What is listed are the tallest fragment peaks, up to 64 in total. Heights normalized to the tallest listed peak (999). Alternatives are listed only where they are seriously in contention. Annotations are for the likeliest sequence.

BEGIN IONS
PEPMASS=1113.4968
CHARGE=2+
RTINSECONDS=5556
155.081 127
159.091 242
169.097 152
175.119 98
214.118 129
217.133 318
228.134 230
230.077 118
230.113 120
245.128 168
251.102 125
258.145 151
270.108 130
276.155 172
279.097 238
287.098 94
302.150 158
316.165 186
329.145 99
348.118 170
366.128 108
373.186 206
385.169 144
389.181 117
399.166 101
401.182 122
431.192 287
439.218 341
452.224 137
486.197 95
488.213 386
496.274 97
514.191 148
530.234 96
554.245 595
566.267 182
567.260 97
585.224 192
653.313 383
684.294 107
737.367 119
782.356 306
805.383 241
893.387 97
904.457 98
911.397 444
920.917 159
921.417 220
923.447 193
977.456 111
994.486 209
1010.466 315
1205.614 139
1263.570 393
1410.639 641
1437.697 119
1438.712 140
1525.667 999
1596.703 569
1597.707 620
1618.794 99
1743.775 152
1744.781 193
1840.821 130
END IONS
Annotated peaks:
mz,ion
276.16,y2 +EK
439.22,y3 +Y
554.25,y4 +D
653.31,y5 +V
782.36,y6 +E
911.40,y7 +E
1010.47,y8 +V
1263.57,y11 +N(-17.03)GV
1410.64,y12 +F
1525.67,y13 +D
1596.70,y14 +A
1743.78,y15 +F
1840.82,y16 +P
920.92,y16++
214.12,b2 +VN
329.15,b3 +D
258.15,y2-H2O
893.39,y7-H2O
684.29,b7-NH3
155.08,int(GP)
217.13,int(PF-CO)
230.08,int(ND)
245.13,int(PF)
251.10,int(DY-CO)
270.11,int(DGP)
279.10,int(DY)
287.10,int(NDG)
302.15,int(GPF)
316.17,int(PFA)
373.19,int(GPFA)
401.18,int(FN(-17.03)GV)
431.19,int(PFAD)
921.42,y16++ M+1
1597.71,y14 M+1
1744.78,y15 M+1
Putative peptide: VNDGPFADFN(-17.03)GVVEEVDYEK
ID confidence: more likely than not
Observed mass: 2224.979 Da

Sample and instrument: The sample was digested using trypsin. Run on Q Exactive HF, fragmented with HCD.